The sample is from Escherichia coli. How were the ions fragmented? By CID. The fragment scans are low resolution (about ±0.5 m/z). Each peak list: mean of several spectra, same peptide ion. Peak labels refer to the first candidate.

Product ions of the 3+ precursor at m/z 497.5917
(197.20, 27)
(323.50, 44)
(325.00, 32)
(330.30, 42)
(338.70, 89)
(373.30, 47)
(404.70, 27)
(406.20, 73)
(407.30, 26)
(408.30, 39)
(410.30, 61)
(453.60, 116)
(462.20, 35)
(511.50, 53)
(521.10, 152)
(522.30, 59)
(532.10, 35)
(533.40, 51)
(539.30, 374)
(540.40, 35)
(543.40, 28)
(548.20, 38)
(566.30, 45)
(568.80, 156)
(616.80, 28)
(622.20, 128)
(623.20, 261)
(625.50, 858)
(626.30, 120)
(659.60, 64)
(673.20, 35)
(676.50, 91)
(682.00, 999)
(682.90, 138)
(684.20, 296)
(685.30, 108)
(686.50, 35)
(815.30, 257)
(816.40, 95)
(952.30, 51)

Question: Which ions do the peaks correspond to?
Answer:
682.00,y11^2
625.50,y10^2
539.30,b5
684.20,y5
623.20,b10^2
815.30,y6
568.80,y9^2
521.10,y4
685.30,y5 iso1
816.40,y6 iso1
676.50,b6
338.70,b6^2
406.20,y3
533.40,y8^2
952.30,y7
540.40,b5 iso1
543.40,b9^2
407.30,y3 iso1

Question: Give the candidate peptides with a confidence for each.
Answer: KLLALHMYDC[+57.0215]AR
Confidence: secure, 99%

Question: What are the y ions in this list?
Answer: y3, y4, y5, y6, y7, y8, y9, y10 and y11.

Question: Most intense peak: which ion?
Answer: The ion at m/z 682.00 is y11^2, corresponding to the last 11 residues (LLALHMYDCAR), charge 2+.

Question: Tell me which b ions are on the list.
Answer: b5, b6, b9 and b10.